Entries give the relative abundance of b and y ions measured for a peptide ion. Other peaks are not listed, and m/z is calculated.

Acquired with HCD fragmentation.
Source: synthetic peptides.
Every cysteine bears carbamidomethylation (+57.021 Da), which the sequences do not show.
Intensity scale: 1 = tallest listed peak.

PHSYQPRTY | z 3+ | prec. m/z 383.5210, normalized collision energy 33
-----
182.081 0.090 (y1+)
235.119 0.690 (b2+)
243.111 0.020 (b4++)
268.645 0.050 (y4++)
283.129 0.030 (y2+)
307.140 0.020 (b5++)
322.151 0.180 (b3+)
439.230 0.100 (y3+)
484.241 0.080 (b8++)
485.214 0.080 (b4+)
536.283 1.000 (y4+)
664.341 0.030 (y5+)
-----

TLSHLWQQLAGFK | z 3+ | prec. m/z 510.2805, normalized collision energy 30
-----
147.113 0.261 (y1+)
215.139 0.391 (b2+)
294.181 0.174 (y2+)
351.203 0.348 (y3+)
422.240 1.000 (y4+)
433.730 0.174 (b7++)
439.230 0.087 (b4+)
535.324 0.609 (y5+)
552.314 0.261 (b5+)
614.335 0.130 (y10++)
657.851 0.696 (y11++)
663.382 0.522 (y6+)
714.393 0.130 (y12++)
738.393 0.261 (b6+)
791.441 0.174 (y7+)
866.452 0.174 (b7+)
977.520 0.304 (y8+)
1090.604 0.217 (y9+)
-----

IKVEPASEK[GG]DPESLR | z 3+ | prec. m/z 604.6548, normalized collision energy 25
-----
175.119 0.040 (y1+)
242.186 0.270 (b2+)
301.169 0.270 (y5++)
341.255 0.090 (b3+)
375.235 0.100 (y3+)
470.297 0.150 (b4+)
479.751 0.150 (y7++)
544.273 0.040 (y8++)
548.803 0.130 (b9++)
587.789 0.150 (y9++)
601.330 0.770 (y5+)
606.317 0.490 (b10++)
638.387 0.080 (b6+)
671.833 1.000 (y11++)
716.357 0.310 (y6+)
725.419 0.060 (b7+)
736.355 0.090 (y12++)
785.889 0.600 (y13++)
819.423 0.090 (b14++)
849.936 0.130 (y14++)
854.462 0.090 (b8+)
958.495 0.070 (y7+)
1174.570 0.050 (y9+)
1211.627 0.110 (b10+)
-----

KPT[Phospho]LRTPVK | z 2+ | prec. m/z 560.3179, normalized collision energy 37
-----
147.113 0.340 (y1+)
226.155 1.000 (b2+)
343.234 0.110 (y3+)
444.282 0.070 (y4+)
487.265 0.150 (b8++)
496.270 0.060 (y8++)
600.383 0.080 (y5+)
713.467 0.490 (y6+)
-----

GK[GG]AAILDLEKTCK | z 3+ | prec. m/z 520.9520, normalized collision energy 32
-----
147.113 0.140 (y1+)
268.647 0.020 (y4++)
300.167 0.130 (b2+)
307.143 0.120 (y2+)
333.168 0.020 (y5++)
371.204 0.110 (b3+)
389.710 0.150 (y6++)
408.191 0.200 (y3+)
442.241 0.110 (b4+)
447.223 0.100 (y7++)
503.766 0.340 (y8++)
536.286 0.240 (y4+)
555.325 0.210 (b5+)
560.308 0.260 (y9++)
595.826 0.380 (y10++)
631.345 1.000 (y11++)
665.329 0.330 (y5+)
668.409 0.020 (b6+)
752.414 0.030 (y12++)
778.413 0.260 (y6+)
783.436 0.090 (b7+)
893.440 0.620 (y7+)
1006.524 0.450 (y8+)
1119.608 0.060 (y9+)
1190.645 0.020 (y10+)
-----